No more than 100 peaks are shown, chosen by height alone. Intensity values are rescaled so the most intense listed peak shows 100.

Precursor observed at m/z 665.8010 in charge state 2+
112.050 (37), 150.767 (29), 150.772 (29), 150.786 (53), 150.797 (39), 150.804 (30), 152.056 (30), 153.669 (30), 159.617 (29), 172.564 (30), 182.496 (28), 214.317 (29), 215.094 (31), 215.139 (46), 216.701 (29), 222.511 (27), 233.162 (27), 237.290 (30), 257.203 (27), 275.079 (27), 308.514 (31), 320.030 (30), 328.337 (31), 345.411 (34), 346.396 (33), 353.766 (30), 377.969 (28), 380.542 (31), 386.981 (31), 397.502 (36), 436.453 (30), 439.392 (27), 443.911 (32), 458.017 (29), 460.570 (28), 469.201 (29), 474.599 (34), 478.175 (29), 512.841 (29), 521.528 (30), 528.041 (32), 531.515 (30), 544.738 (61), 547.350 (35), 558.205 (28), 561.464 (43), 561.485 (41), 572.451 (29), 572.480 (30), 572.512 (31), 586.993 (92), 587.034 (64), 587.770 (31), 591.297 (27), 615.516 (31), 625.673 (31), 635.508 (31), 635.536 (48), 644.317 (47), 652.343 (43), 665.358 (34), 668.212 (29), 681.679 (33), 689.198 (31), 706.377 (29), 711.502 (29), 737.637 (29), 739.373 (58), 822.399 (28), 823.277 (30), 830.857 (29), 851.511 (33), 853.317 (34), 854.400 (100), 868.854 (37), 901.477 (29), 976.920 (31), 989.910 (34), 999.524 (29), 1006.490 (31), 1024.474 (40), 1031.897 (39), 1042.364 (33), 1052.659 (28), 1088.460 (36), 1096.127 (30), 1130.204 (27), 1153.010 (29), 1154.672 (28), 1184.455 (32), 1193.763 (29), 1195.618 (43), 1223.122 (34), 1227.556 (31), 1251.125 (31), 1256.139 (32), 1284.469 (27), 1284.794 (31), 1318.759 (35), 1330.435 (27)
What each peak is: 652.343 y5+; 739.373 y6+ +S; 854.400 y7+ +D; 1088.460 y9+ +SM(ox); 544.738 y9++; 1024.474 y9-CH4SO+; 215.139 a2+
Rank 1: ELSM(ox)DSSQYVR (90%)
Mods: oxidation on M4
Matched intensity: 11%
Source protein: Phosphatase PP2A regulatory subunit A/Splicing factor 3B subunit 1-like HEAT repeat domain-containing protein (CHLRE_11g477300v5, A0A2K3D8G0)
Order not fixed by the main ion series: E1-L2, S3-M4, S7-R11

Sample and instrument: Taxon: Chlamydomonas reinhardtii. Experimental condition: material: soluble secretome of mating gametes; extract: SDS-PAGE gel slice, tryptic digest. Proteolytic enzyme: trypsin. Spectra from Orbitrap Fusion.